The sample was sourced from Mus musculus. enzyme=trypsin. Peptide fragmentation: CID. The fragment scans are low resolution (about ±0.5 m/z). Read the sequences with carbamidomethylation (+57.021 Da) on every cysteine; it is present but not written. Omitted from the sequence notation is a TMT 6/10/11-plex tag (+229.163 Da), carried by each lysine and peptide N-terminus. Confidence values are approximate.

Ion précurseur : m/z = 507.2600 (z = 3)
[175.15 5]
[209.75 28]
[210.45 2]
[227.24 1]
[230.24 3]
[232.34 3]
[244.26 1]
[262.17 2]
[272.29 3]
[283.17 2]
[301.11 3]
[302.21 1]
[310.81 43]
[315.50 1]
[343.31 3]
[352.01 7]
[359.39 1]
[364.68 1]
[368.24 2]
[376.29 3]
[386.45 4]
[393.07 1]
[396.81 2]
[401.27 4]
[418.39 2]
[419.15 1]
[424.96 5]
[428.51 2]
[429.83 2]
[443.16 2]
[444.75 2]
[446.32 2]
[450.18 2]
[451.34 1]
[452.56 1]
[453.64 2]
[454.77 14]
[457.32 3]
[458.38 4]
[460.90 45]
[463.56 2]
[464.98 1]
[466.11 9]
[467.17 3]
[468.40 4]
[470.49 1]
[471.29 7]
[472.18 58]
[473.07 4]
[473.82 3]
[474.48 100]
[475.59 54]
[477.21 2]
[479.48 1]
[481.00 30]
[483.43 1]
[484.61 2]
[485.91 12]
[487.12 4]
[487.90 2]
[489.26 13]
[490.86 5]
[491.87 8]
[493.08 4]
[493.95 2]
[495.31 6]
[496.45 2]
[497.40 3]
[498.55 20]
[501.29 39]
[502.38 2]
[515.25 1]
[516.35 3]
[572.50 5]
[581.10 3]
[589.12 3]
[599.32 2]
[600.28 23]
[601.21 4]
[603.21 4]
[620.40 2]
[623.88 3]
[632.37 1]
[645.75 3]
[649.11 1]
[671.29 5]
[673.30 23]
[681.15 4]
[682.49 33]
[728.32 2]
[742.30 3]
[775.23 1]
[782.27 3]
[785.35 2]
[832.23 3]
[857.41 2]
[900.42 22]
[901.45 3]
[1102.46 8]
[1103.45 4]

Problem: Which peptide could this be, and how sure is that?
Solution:
1) LQEAGGDSDSRR	99%

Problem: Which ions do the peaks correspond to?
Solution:
y1 175.15
y3++ 209.75
y5++ 310.81
b1 343.31
y6++ 368.24
y7++ 396.81
y9++ 460.90
b2 471.29
p-H2O+++ 501.29
b3 600.28
b3 iso1 601.21
y5-NH3 603.21
b4 671.29
b11++ 673.30
b5 728.32
b6 785.35
b7 900.42
b7 iso1 901.45
b9 1102.46
b9 iso1 1103.45

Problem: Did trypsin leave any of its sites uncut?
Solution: Count: 1. Location: after R11.

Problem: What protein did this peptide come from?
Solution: Nephrocystin-4 (Nphp4, P59240), residues 923 to 934.